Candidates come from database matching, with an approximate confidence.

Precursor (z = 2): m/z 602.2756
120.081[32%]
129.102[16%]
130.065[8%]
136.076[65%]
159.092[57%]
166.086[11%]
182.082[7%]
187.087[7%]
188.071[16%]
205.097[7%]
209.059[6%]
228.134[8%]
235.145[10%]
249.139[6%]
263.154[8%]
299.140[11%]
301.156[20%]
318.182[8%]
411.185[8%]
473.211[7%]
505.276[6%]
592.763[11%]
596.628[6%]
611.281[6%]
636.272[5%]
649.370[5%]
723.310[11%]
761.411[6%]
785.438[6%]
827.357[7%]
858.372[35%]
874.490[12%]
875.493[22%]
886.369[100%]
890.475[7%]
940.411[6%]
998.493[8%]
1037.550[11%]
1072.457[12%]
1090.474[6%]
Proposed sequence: SRNDYSYWL
Estimated confidence: 99%
Also possible: none
Chemical formula: C55H74N14O17
Calculated mass: 1202.5356 Da
Share of listed intensity explained: 50%
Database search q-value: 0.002
Order not fixed by the main ion series: S1-D4
Peak identities:
318.182 → y2
473.211 → b4
636.272 → b5
723.310 → b6
886.369 → b7
1072.457 → b8
858.372 → a7
136.076 → Y immonium
159.092 → W immonium

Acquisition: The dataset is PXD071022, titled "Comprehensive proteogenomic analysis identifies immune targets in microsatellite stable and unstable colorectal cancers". The sample was prepared from Homo sapiens. Sample details: material: primary tumor tissue (colon); clinical group: colorectal adenocarcinoma; extract: HLA class I peptides (W6/32 immunoprecipitation). Sample preparation did not include digestion with a protease. Data acquired on Orbitrap Ascend.